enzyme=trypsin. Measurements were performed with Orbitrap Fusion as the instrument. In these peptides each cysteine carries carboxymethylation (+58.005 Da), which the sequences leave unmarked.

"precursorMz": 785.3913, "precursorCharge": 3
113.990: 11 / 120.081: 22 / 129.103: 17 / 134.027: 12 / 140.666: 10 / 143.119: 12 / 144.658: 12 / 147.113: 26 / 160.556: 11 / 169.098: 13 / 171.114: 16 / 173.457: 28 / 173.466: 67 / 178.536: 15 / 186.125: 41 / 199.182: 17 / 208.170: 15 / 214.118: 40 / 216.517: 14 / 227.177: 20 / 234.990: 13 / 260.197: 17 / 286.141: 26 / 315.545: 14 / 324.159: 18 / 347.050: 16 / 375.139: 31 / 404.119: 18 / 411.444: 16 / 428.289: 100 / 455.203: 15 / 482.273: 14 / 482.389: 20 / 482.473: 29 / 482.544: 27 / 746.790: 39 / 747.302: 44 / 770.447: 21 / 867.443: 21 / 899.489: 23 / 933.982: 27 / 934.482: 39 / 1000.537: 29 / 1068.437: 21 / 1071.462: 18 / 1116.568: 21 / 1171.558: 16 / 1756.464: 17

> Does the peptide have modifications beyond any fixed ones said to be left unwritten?
The answer is no.

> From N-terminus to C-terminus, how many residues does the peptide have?
21 residues.

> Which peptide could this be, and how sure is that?
NVCLPPEMEVALTEDQVPALK - 99%

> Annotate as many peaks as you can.
y4 (428.289); a2 (186.125); b2 (214.118); y17 2+ isotope (934.482); b3 (375.139); y9 (1000.537); y17 2+ (933.982); y1 (147.113); y8 (899.489); y7 (770.447); internal-PPE (324.159); b9 (1071.462); y1-H2O (129.103); y2 (260.197)

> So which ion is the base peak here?
m/z 428.289: y4, the last 4 residues (PALK), charge 1+.

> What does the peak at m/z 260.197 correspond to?
The annotation at m/z 260.197 is y2, which stands for the last 2 residues (LK), charge 1+.

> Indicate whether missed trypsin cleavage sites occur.
Zero.

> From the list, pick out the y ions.
y1, y2, y4, y7, y8, y9 and y17.